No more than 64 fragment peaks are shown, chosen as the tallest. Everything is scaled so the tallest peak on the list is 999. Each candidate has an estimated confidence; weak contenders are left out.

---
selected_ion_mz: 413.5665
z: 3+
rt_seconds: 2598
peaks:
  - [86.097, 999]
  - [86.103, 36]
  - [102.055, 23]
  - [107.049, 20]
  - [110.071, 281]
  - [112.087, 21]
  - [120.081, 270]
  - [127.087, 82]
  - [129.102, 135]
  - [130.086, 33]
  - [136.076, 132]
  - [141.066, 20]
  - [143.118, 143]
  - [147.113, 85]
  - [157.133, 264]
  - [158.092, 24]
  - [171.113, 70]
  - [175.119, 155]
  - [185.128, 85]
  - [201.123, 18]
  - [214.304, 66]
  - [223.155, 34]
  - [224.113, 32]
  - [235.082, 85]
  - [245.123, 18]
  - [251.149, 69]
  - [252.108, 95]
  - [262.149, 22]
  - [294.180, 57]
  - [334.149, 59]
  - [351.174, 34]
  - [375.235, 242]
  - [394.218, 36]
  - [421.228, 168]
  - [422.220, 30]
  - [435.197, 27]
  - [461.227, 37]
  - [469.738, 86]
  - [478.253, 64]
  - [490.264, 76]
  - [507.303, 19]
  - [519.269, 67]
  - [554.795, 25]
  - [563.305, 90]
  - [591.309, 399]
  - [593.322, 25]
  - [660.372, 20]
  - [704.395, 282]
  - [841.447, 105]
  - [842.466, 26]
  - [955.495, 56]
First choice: LAVNHLTDLSR, probability 99%
Modified residues: none; Chemical formula: C53H91N17O17; Monoisotopic mass: 1237.6779 Da; Precursor error: -0.2 ppm
Fragment matches:
86.10 L/I immonium
591.31 y(5)
704.40 y(6)
110.07 H immonium
157.13 a(2)
375.24 y(3)
421.23 y(7)(2+)
175.12 y(1)
143.12 int. AV-CO
841.45 y(7)
252.11 int. NH
563.31 y(10)(2+)
469.74 y(8)-NH3(2+)
185.13 b(2)
490.26 y(4)
171.11 int. AV
251.15 int. HL
519.27 y(9)-NH3(2+)
478.25 y(8)(2+)
955.50 y(8)
223.16 int. HL-CO
224.11 int. NH-CO
554.80 y(10)-NH3(2+)
158.09 y(1)-NH3
262.15 y(2)
112.09 R-NH3 immonium
245.12 y(2)-NH3
201.12 int. LS

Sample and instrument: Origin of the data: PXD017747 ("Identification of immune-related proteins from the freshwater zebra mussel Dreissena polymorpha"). Source species: Dreissena polymorpha. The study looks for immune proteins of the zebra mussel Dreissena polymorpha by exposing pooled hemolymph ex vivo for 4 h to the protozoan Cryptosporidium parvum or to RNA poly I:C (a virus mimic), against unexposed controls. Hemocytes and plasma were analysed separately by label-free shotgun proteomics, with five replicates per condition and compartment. Proteins were subjected to digestion with trypsin. Instrument for these spectra: Q Exactive HF.